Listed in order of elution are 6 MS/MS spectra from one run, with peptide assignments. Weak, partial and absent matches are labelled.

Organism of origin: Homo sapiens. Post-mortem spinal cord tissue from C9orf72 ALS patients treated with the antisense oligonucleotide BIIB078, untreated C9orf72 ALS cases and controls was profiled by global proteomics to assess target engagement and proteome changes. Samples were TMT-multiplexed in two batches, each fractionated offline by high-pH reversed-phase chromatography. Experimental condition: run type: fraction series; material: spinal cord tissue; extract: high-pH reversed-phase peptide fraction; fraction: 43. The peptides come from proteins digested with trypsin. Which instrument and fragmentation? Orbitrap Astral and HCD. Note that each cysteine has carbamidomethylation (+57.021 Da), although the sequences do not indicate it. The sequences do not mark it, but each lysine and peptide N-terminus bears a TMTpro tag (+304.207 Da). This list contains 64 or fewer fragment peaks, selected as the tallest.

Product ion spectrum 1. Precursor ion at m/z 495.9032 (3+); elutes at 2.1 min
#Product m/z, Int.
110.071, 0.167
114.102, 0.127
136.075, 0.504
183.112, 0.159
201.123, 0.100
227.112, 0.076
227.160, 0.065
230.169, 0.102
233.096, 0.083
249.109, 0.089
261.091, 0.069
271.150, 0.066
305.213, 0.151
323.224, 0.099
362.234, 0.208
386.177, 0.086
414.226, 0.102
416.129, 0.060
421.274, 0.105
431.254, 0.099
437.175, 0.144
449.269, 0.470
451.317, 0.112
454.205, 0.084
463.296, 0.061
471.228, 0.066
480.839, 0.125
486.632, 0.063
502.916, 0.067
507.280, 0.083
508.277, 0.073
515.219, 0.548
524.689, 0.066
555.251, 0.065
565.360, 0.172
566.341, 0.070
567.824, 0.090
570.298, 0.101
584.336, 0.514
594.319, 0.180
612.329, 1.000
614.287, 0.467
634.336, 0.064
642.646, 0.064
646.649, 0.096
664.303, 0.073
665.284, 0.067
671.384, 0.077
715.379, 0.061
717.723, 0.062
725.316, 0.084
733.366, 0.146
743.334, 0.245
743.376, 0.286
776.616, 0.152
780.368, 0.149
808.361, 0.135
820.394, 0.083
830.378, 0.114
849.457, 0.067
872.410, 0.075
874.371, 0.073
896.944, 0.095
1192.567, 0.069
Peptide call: GSYMEVED(-h2o)NR
Probability correct: 0.70
Competing matches: GSYMEVE(-h2o)DNR (0.05)
The site of the modification is ambiguous.
Peak annotations, assuming the first: 136.075 Imm-Y, 233.096 internal-ME-CO, 249.109 y4-H2O^2, 261.091 internal-ME, 271.150 y2-H2O, 305.213 intact tag, 362.234 b1, 386.177 y3, 421.274 a2, 431.254 b2-H2O, 449.269 b2, 515.219 y4, 584.336 a3, 594.319 b3-H2O, 612.329 b3, 614.287 y5, 715.379 a4, 725.316 y6-H2O, 743.334 y6, 743.376 b4, 872.410 b5, 874.371 y7

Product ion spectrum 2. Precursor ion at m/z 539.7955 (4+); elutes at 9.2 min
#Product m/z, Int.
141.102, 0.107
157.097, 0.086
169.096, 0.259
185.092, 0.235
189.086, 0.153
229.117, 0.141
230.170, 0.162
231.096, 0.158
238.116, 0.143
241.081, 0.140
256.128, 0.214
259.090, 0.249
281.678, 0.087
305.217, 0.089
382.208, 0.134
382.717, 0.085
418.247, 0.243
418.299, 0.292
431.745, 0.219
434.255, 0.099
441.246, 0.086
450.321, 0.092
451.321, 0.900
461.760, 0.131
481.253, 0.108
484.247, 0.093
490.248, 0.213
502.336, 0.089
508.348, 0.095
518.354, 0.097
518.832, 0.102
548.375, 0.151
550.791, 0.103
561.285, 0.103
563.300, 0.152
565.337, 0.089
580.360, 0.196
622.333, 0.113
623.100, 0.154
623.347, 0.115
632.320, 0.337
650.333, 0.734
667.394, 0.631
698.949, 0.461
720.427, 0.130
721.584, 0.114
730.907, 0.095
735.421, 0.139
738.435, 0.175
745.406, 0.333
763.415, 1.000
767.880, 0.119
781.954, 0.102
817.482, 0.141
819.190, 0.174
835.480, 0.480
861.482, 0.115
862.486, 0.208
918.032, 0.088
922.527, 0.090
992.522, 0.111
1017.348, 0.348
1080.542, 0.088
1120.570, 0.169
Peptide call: EESLVEELSPASEK picked at isotope +1
Probability correct: 0.99
Formula: C81[13C]14H157N17[15N]4O34 | Theoretical neutral mass: 2154.1553 Da | Cleavages seen: 12 of 13 | Protein's organism: Homo sapiens
Peak annotations: 141.102 internal-PA-CO, 157.097 internal-SP-CO, 169.096 internal-PA, 185.092 internal-SP, 229.117 internal-VE, 231.096 internal-EE-CO, 241.081 internal-EE-H2O, 256.128 internal-SPA, 259.090 internal-EE, 281.678 y2-H2O^2, 305.217 intact tag, 418.247 y5^2, 434.255 b1, 451.321 y1, 461.760 y6^2, 563.300 b2, 580.360 y2, 622.333 a3, 632.320 b3-H2O, 650.333 b3, 667.394 y3, 720.427 y4-H2O, 735.421 a4, 738.435 y4, 745.406 b4-H2O, 763.415 b4, 817.482 y5-H2O, 835.480 y5, 862.486 b5, 922.527 y6, 1120.570 b7

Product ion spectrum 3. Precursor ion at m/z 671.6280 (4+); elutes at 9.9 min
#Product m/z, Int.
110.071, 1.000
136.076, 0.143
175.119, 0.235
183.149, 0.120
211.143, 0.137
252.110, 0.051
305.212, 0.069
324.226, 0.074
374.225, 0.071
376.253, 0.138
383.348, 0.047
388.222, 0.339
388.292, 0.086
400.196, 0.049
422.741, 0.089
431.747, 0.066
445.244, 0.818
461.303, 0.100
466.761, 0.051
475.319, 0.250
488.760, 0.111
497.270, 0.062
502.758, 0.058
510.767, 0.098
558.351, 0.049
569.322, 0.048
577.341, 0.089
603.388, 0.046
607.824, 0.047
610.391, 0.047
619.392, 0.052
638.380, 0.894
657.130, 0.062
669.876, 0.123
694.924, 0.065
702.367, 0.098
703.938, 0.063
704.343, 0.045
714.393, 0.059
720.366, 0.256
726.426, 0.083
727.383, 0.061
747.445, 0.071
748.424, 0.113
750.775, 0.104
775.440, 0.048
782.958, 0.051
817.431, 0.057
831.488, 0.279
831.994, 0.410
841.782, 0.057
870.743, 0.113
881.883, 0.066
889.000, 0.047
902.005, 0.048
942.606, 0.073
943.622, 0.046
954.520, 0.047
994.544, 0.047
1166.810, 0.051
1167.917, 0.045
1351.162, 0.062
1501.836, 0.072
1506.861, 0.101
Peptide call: AVYHNMPLIWKPGYLDR picked at isotope +2
Probability correct: 0.99
Formula: C114[13C]14H195N27[15N]4O29S | Theoretical neutral mass: 2680.4809 Da | Cleavages seen: 11 of 16 | Protein's organism: Homo sapiens
Peak annotations: 110.071 Imm-H, 136.076 Imm-Y, 175.119 y1, 183.149 internal-PL-CO, 211.143 internal-PL, 252.110 internal-HN, 305.212 intact tag, 324.226 internal-PLI, 376.253 b1, 388.222 b4^2, 400.196 internal-VYH, 445.244 b5^2, 475.319 b2, 510.767 b6^2, 610.391 a3, 638.380 b3, 669.876 y8^2, 702.367 y6-H2O, 720.366 y6, 726.426 y9^2, 747.445 a4, 775.440 b4, 782.958 y10^2, 831.488 y11^2, 831.994 y11^2 M+1, 942.606 internal-PLIWK

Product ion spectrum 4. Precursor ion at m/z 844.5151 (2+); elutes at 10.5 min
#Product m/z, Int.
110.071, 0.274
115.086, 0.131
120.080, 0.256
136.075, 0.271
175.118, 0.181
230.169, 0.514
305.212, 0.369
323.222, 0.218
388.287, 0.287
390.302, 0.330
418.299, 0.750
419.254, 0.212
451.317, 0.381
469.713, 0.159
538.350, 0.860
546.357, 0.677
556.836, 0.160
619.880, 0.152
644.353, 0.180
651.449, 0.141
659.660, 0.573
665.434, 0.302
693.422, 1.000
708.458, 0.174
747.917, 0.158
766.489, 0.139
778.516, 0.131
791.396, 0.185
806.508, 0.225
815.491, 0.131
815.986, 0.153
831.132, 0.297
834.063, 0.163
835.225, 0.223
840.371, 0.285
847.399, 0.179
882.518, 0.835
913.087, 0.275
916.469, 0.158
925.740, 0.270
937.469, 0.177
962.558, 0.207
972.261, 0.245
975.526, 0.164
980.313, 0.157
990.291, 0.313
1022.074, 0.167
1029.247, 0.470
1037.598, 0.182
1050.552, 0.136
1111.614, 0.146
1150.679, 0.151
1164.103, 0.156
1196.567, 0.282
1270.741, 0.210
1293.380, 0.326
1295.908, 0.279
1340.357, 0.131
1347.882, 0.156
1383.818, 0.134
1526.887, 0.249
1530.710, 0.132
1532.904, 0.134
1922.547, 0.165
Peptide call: LQFISSGLSK
Probability correct: 0.99
Formula: C65[13C]14H132N14[15N]4O21 | Theoretical neutral mass: 1687.0166 Da | Mass error: -0.5 ppm | Cleavages seen: 8 of 9 | Protein's organism: Homo sapiens | Specificity: one end was not made by the enzyme
Peak annotations: 120.080 Imm-F, 305.212 intact tag, 390.302 a1, 418.299 b1, 451.317 y1, 538.350 y2, 546.357 b2, 651.449 y3, 665.434 a3, 693.422 b3, 708.458 y4, 778.516 a4, 806.508 b4, 882.518 y6, 962.558 b6-H2O, 1037.598 b7, 1150.679 b8, 1270.741 y9

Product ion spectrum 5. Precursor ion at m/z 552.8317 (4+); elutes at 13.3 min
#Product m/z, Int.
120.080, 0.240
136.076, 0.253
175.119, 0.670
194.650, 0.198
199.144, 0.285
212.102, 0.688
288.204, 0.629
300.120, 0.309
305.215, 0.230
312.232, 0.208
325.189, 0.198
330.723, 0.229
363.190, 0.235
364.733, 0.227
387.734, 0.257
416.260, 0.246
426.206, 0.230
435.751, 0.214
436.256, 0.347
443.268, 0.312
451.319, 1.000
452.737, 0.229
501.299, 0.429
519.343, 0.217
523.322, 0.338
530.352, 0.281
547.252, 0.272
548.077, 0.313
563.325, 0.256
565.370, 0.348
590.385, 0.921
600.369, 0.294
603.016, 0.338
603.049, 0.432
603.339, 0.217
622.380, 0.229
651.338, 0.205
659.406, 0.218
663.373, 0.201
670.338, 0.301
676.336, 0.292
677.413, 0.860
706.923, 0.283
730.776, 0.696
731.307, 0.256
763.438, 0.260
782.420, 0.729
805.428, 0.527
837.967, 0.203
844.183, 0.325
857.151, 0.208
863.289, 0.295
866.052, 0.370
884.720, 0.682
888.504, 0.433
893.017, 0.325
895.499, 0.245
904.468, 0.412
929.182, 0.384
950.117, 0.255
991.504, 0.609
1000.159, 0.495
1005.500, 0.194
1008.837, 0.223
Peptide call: TLASPNIVVILCGNK picked at isotope +1
Probability correct: 0.99
Formula: C86[13C]14H173N21[15N]4O27S | Theoretical neutral mass: 2206.3005 Da | Cleavages seen: 9 of 14 | Protein's organism: Homo sapiens
Peak annotations: 305.215 intact tag, 325.189 internal-PNI, 451.319 y1, 519.343 b2, 523.322 internal-PNIVV, 548.077 precursor-H2O^4, 565.370 y2, 590.385 b3, 622.380 y3, 659.406 b4-H2O, 677.413 b4, 782.420 y4, 888.504 b6, 893.017 y14-NH3^2, 895.499 y5

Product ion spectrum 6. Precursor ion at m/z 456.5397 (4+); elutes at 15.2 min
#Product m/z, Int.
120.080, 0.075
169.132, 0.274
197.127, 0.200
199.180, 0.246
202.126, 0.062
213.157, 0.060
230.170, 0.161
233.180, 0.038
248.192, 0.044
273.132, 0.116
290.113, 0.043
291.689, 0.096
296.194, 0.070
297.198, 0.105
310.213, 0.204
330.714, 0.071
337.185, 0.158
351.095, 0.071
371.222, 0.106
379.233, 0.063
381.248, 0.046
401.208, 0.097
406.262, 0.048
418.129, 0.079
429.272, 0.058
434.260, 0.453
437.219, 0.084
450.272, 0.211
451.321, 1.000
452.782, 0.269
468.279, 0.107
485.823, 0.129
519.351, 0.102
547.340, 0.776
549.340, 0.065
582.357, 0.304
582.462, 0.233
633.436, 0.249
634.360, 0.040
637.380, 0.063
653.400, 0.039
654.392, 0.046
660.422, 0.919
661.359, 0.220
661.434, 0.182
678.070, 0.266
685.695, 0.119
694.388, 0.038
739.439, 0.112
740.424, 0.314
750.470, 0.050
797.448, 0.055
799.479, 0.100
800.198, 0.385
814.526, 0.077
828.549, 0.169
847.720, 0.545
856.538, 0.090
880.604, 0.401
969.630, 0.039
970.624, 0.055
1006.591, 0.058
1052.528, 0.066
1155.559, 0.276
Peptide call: ELLPVLISAMK picked at isotope +1
Probability correct: 0.99
Formula: C72[13C]14H150N14[15N]4O21S | Theoretical neutral mass: 1821.1295 Da | Cleavages seen: 9 of 10 | Protein's organism: Homo sapiens
Peak annotations: 291.689 y2^2, 310.213 internal-LPV, 406.262 a1, 434.260 b1, 451.321 y1, 519.351 a2, 547.340 b2, 582.357 y2, 653.400 y3, 660.422 b3, 740.424 y4, 828.549 a5, 856.538 b5, 969.630 b6